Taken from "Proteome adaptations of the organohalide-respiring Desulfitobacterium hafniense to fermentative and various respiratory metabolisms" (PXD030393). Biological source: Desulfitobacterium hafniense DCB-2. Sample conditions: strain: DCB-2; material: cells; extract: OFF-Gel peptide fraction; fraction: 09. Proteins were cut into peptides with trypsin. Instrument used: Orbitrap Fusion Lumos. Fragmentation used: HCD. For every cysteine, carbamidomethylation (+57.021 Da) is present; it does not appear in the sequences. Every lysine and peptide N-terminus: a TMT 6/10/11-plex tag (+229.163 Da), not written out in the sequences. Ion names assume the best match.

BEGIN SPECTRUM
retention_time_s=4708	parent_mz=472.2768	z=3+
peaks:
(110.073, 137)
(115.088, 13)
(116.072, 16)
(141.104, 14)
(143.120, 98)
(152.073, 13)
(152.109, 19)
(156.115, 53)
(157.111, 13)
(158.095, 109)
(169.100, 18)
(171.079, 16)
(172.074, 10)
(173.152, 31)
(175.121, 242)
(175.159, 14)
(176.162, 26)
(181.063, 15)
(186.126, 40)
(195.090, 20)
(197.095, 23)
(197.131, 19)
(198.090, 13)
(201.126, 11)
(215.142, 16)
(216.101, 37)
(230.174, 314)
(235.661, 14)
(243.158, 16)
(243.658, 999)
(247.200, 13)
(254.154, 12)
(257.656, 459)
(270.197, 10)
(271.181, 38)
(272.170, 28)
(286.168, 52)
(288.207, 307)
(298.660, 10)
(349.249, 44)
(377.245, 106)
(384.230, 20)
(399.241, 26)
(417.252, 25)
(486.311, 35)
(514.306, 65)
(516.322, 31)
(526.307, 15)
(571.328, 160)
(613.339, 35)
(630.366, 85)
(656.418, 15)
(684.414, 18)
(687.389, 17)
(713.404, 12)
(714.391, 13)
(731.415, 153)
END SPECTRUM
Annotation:
110.073 imm H
157.111 y_1-H2O
158.095 y_1-NH3
175.121 y_1
195.090 int(HG)
197.131 int(LT-H2O)
198.090 int(TN-H2O)
215.142 int(LT)
216.101 int(TN)
230.174 whole tag
257.656 b_2++
270.197 y_2-H2O
271.181 y_2-NH3
286.168 b_3++
288.207 y_2
349.249 a_1
377.245 b_1
384.230 b_5-H2O++
399.241 y_3-H2O
417.252 y_3
486.311 a_2
514.306 b_2
516.322 y_4
571.328 b_3
613.339 y_5-NH3
630.366 y_5
656.418 a_4
684.414 b_4
713.404 y_6-H2O
714.391 y_6-NH3
731.415 y_6
Candidate: FHGLTNVELR (99%)
Mods: only the fixed ones
Matched intensity: 63%
Bonds covered: 9 of 9
Protein match: Lysine--tRNA ligase (lysS, B8FZE8)
Organism: Desulfitobacterium hafniense
Residues whose order the peaks leave open: none